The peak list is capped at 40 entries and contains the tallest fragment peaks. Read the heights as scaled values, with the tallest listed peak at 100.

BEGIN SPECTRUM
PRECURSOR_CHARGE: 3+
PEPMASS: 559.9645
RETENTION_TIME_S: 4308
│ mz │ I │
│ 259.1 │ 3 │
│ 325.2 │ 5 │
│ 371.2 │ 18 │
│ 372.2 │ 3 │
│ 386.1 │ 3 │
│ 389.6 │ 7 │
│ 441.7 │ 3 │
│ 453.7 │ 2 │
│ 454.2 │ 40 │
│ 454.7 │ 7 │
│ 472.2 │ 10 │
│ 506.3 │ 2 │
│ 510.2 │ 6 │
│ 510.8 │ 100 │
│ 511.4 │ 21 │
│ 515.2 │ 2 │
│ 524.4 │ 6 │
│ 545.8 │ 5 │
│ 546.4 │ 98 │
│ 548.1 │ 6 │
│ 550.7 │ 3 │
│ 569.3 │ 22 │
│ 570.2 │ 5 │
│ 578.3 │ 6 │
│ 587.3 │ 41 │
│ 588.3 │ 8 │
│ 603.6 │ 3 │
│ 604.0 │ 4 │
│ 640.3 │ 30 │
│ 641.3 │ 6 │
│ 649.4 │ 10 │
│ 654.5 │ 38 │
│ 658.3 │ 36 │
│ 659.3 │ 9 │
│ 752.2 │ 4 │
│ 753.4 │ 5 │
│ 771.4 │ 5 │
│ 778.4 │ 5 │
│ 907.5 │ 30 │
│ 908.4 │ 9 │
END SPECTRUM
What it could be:
1. (tmtpro)-C(cam)LAEELADTPVR (99%)
Mods: a TMTpro tag on the N-terminus and carbamidomethylation on C1 | Monoisotopic mass: 1676.8728 Da | Precursor mass error: -0.7 ppm | Matched intensity: 86% | Bonds covered: 8 of 11 | Neutral mass: 1676.872 Da | Residues whose order the peaks leave open: C1-L2, P10-R12
Fragment ions: 510.8 -> b6²⁺, 546.4 -> b7²⁺, 587.3 -> y5, 454.2 -> b5²⁺ or y4-H2O, 654.5 -> b9²⁺, 658.3 -> y6, 640.3 -> y6-H2O, 907.5 -> b5, 569.3 -> y5-H2O, 371.2 -> y3, 472.2 -> y4, 649.4 -> b3, 659.3 -> y6 M+1, 908.4 -> b5 M+1, 588.3 -> y5 M+1, 578.3 -> b2, 778.4 -> b4, 771.4 -> y7, 753.4 -> y7-H2O, 604.0 -> b8²⁺, 386.1 -> y7²⁺, 372.2 -> y3 M+1, 550.7 -> y10²⁺, 506.3 -> y9-H2O²⁺, 515.2 -> y9²⁺

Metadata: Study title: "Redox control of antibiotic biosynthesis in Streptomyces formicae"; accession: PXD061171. Source species: Streptomyces formicae. The sample: material: whole-cell biomass; medium: SFM agar; time: 5 days growth. The proteins had been digested by trypsin. These are CID spectra acquired on Orbitrap Eclipse. Fragments were measured at unit resolution, so match them within 0.5 m/z.